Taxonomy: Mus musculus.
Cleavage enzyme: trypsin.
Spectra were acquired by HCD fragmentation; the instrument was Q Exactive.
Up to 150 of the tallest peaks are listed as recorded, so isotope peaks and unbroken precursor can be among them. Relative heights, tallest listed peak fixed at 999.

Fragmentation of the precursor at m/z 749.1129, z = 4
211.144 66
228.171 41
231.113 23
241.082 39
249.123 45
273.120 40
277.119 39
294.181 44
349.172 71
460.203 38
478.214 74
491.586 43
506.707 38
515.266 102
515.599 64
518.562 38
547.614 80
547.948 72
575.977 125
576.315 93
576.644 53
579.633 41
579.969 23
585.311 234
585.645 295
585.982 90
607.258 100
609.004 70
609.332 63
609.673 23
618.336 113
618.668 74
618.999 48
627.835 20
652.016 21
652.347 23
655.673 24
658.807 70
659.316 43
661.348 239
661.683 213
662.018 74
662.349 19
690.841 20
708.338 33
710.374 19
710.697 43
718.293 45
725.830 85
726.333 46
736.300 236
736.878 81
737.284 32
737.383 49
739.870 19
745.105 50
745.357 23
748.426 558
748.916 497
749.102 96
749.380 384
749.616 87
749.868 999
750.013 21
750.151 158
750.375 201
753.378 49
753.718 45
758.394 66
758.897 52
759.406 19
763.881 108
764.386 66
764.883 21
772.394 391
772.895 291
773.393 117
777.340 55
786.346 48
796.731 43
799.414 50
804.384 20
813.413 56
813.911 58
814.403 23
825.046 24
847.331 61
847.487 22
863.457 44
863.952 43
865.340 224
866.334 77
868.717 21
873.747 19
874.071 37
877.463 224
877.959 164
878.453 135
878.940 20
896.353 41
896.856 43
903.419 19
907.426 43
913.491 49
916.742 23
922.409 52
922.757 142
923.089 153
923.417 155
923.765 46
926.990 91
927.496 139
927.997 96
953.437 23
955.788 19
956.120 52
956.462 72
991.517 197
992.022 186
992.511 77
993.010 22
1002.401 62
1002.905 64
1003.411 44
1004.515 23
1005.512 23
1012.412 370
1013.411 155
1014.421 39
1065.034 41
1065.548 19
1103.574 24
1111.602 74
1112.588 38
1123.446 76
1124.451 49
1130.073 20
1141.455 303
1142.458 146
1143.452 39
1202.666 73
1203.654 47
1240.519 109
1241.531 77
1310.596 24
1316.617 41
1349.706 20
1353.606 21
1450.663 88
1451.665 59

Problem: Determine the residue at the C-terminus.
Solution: K (lysine).

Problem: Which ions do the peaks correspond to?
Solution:
  349.17 y3 +SDK
  478.21 y4 +E
  607.26 y5 +E
  736.30 y6 +E
  865.34 y7 +E
  1012.41 y8 +F
  506.71 y8++
  1141.46 y9 +E
  1240.52 y10 +V
  1353.61 y11 +L
  1450.66 y12 +P
  725.83 y12++
  873.75 y23+++
  922.76 y24+++ +F
  955.79 y25+++ +V
  228.17 b2 +KV
  1065.55 b10
  736.88 b13++ +NRH
  491.59 b13+++
  772.39 b14++ +A
  515.27 b14+++
  547.61 b15+++ +P
  877.46 b16++ +L
  585.31 b16+++
  926.99 b17++ +V
  618.34 b17+++
  991.52 b18++ +E
  661.35 b18+++
  710.37 b19+++ +F
  753.38 b20+++ +E
  460.20 y4-H2O
  718.29 y6-H2O
  847.33 y7-H2O
  1123.45 y9-H2O
  211.14 b2-NH3
  763.88 b14-NH3++
  249.12 internal-EF-CO
  277.12 internal-EF
  515.60 b14+++ M+1
  547.95 b15+++ M+1
  585.65 b16+++ M+1
  585.98 b16+++ M+2
  618.67 b17+++ M+1
  619.00 b17+++ M+2
  661.68 b18+++ M+1
  662.02 b18+++ M+2
  662.35 b18+++ M+3
  726.33 y12++ M+1
  737.38 b13++ M+1
  753.72 b20+++ M+1
  764.39 b14-NH3++ M+1
  764.88 b14-NH3++ M+2
  772.90 b14++ M+1
  773.39 b14++ M+2
  877.96 b16++ M+1
  878.45 b16++ M+2
  923.09 y24+++ M+1
  923.42 y24+++ M+2
  927.50 b17++ M+1
  928.00 b17++ M+2
  956.12 y25+++ M+1
  956.46 y25+++ M+2
  992.02 b18++ M+1
  1013.41 y8 M+1
  1014.42 y8 M+2
  1124.45 y9-H2O M+1
  1142.46 y9 M+1
  1143.45 y9 M+2
  1241.53 y10 M+1
  1451.67 y12 M+1

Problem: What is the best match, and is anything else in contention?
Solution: KVFFSEGAQANRHAPLVEFEEEESDK (0.99)

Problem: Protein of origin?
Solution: Methylcrotonoyl-CoA carboxylase subunit alpha, mitochondrial (Mccc1, Q99MR8), residues 692 to 717.

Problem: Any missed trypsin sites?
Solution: Number missed: 2, directly after K1 and R12.

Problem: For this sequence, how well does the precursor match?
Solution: From the calculated m/z, 749.1123, an error of +0.7 ppm follows.